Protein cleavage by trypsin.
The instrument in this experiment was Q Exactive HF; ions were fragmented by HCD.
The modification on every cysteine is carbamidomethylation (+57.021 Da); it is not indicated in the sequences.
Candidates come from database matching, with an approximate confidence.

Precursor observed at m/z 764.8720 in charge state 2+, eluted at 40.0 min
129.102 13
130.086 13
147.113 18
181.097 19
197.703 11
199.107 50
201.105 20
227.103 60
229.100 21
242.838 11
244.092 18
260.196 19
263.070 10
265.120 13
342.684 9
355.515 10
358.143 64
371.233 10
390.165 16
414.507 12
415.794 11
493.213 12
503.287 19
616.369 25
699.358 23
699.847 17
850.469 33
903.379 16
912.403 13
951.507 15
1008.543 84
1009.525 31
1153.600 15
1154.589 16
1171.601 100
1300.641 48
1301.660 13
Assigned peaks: 129.10 is y(1)-H2O, 130.09 is y(1)-NH3, 147.11 is y(1), 199.11 is PE-CO internal, 201.11 is a(2), 227.10 is PE internal, 229.10 is b(2), 244.09 is NE internal, 260.20 is y(2), 358.14 is b(3), 371.23 is y(3)-H2O, 390.17 is PEY internal, 503.29 is y(4), 616.37 is y(5), 699.36 is y(12)++, 850.47 is y(7), 951.51 is y(8), 1008.54 is y(9), 1153.60 is y(10)-H2O, 1154.59 is y(10)-NH3, 1171.60 is y(10), 1300.64 is y(11)
ID: MPEYGTSFLNELK (99%)
Modified residues: none
Precursor mass error: +1.0 ppm
Order not shown by the fragments: S7-F8, N10-E11